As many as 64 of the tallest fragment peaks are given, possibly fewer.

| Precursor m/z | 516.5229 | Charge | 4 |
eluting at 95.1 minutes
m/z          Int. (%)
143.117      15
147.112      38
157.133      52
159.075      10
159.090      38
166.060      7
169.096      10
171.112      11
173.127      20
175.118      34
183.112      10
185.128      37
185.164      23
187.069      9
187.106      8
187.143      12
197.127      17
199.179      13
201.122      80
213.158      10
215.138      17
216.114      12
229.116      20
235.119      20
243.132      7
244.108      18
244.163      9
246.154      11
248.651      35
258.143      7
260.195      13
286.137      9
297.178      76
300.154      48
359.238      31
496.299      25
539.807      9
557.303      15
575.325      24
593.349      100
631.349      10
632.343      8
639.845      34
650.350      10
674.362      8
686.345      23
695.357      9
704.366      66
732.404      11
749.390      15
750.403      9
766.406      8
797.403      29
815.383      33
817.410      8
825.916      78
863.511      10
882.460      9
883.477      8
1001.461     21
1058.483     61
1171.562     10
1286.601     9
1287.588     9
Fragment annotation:
175.118  y(1)
246.154  y(2)
359.238  y(3)
496.299  y(4)
248.651  y(4)^2+
593.349  y(5)
297.178  y(5)^2+
539.807  y(9)^2+
575.325  y(10)^2+
639.845  y(11)^2+
704.366  y(12)^2+
797.403  y(13)^2+
825.916  y(14)^2+
882.460  y(15)^2+
185.128  b(2)
300.154  b(3)
695.357  y(12)-18^2+
817.410  y(14)-17^2+
157.133  a(2)
143.117  int LG-28
159.075  int AD-28
171.112  int LG
187.069  int AD
187.143  int LT-28
197.127  int LT-18
201.122  int DL-28
215.138  int LT
216.114  int GW-28
229.116  int DL
235.119  int PH
244.108  int GW
286.137  int DLG
159.090  immonium W
Leading candidate: LADLGWQ[+0.9840]EALTRDPHLAR, very strong, 99%
Modified residues: deamidation on Q7 | Calculated monoisotopic mass: 2062.0596 Da | Precursor mass error: +1.4 ppm | Share of listed intensity explained: 69% | Cleavages seen: 13 of 17 | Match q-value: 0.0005 | Precursor neutral mass: 2062.062 Da | Stretches of unproven order: L1-A2, L10-D13

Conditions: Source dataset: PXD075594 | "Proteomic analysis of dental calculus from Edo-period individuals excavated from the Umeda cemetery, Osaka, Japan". The sample: organism: Homo sapiens; material: dental calculus (archaeological). Proteolytic enzyme: trypsin. Acquired on Q Exactive Plus with HCD.